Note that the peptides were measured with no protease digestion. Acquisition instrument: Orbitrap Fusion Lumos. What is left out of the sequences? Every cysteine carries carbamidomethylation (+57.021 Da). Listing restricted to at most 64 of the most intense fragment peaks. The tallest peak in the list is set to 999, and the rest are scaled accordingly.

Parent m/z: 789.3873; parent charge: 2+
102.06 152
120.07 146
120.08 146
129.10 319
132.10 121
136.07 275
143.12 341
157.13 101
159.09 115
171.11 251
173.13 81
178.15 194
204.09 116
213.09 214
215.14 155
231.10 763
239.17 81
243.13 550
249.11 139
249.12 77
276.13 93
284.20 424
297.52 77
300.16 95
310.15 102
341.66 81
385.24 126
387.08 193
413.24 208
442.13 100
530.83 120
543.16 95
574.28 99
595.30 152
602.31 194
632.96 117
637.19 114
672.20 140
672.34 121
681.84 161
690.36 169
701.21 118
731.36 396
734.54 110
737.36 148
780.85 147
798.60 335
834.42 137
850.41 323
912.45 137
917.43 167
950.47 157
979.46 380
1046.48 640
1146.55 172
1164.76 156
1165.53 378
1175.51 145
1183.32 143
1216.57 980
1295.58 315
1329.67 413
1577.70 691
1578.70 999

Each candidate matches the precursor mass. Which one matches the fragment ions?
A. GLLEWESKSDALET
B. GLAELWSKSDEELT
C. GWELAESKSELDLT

Option A, GLLEWESKSDALET. Tally of matched b and y ions: 10 for A, 3 for B and 1 for C.

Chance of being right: 99%
Peaks accounted for: {"120.07": "y1 +T", "249.11": "y2 +E", "850.41": "y8", "979.46": "y9 +E", "1165.53": "y10 +W", "171.11": "b2 +GL", "284.20": "b3 +L", "413.24": "b4 +E", "1216.57": "b11", "1329.67": "b12 +L", "102.06": "y1-H2O", "231.10": "y2-H2O", "143.12": "a2", "385.24": "a4", "300.16": "int(DAL)", "159.09": "immonium W"}